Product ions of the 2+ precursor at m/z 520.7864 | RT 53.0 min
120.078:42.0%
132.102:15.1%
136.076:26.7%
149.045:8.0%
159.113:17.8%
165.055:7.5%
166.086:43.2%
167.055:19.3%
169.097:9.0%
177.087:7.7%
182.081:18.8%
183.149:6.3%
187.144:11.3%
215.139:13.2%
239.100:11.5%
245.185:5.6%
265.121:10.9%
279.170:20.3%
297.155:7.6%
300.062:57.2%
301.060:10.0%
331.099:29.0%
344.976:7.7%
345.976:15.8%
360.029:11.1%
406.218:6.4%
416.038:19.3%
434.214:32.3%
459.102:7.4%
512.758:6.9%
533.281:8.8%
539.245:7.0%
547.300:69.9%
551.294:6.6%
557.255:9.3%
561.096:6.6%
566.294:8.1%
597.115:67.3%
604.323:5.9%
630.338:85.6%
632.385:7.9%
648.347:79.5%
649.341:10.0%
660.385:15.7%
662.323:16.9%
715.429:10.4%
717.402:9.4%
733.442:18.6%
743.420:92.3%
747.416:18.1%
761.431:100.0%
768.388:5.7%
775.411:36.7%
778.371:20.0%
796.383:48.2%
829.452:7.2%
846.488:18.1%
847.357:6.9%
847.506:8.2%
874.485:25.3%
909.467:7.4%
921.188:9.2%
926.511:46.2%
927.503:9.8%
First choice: APAPASATEIL
ID confidence: 0.90
Mods: none; Formula: C46H77N11O16; Calculated monoisotopic mass: 1039.5550 Da; Precursor error: +3.1 ppm; Backbone bonds with an ion: 4 of 10; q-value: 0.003; Protein match: Integral membrane protein 2C (ITM2C, Q9NQX7); Taxon: Homo sapiens; Neutral mass: 1039.558 Da
Marked peaks: y1 at 132.102 | b2 at 169.097 | y2 at 245.185 | b7 at 566.294 | a9 at 768.388 | b9-H2O at 778.371 | b9 at 796.383 | b10 at 909.467

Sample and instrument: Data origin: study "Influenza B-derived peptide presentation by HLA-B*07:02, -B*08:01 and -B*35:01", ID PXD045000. Species: Homo sapiens. Sample details: strain: C1R.B*35:01; material: B-lymphoblastoid cells; genotype: transfected with HLA-B*35:01; treatment: uninfected; extract: HLA class I peptides immunopurified with W6/32 antibody; fraction: pool 7. Protease digestion: not performed. Data acquired on Q Exactive.